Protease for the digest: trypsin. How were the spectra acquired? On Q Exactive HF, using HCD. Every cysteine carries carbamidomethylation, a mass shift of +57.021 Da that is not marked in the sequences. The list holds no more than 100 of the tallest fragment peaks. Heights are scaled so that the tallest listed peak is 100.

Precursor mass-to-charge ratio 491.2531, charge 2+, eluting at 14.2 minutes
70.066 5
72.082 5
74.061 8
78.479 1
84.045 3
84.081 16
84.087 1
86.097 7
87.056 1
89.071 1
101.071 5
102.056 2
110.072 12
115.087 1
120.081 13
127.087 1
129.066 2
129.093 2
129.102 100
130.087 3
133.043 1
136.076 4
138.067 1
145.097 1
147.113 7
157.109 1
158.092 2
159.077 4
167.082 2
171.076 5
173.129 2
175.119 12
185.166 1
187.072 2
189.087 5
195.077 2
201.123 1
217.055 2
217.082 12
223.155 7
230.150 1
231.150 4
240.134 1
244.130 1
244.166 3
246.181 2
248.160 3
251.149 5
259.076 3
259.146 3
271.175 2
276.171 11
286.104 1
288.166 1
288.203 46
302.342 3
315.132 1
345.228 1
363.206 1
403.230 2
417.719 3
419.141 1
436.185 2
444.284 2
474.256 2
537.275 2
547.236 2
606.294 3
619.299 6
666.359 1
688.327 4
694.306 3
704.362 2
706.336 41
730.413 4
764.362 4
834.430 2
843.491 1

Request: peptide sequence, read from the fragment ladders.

The precursor at m/z 491.2531, charge 2+, has a neutral mass of 980.492 Da.

y series, reading in from the C-terminus, initial value water plus a proton (19.018):
y1 175.119: +156.101 = R
y2 288.203: +113.084 = L/I
y3 403.230: +115.027 = D
y5 619.299: +216.069 = a gap consistent with D + T, or E + S
y6 706.336: +87.037 = S
y7 834.430: +128.094 = K
MH+ - last y ion: 147.07 = F

With a proton (1.007) as the starting point, the b ladder from the N-terminus reads:
b2 276.171: +275.164 = a gap consistent with F + K
b3 363.206: +87.035 = S
b ion 694.306: +331.100 = a stretch that the mass alone does not identify
Difference between MH+ less water and the last b ion: 269.18 = a gap consistent with L/I + R

From these steps alone: FKS(216.069 Da)DLR. L stands for leucine or isoleucine, which have the same mass.

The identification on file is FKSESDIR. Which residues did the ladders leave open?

The gap of 216.069 is ES, calculated 216.075.
Total: 980.493 Da calculated, 980.492 Da from the precursor.

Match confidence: firm, 99%
Fragment matches:
* 288.203 = y2+
* 706.336 = y6+
* 84.081 = imm K-NH3
* 120.081 = imm F
* 175.119 = y1+
* 276.171 = b2+
* 86.097 = imm L/I
* 619.299 = y5+
* 688.327 = y6-H2O+
* 84.045 = imm E-H2O
* 259.146 = b2-NH3+
* 417.719 = y7++
* 694.306 = b6+
* 102.056 = imm E
* 271.175 = y2-NH3+
* 158.092 = y1-NH3+
* 403.230 = y3+
* 834.430 = y7+
* 363.206 = b3+
* 419.141 = internal-SESD
* 157.109 = y1-H2O+
Further peaks fit a co-eluting peptide: HIGQTPVTK, charge 2, m/z 490.78; its peaks: y1+ 147.113, y2+ 248.160, b2+ 251.149, y4+ 444.284, b5+ 537.275, y7+ 730.413, y8+ 843.491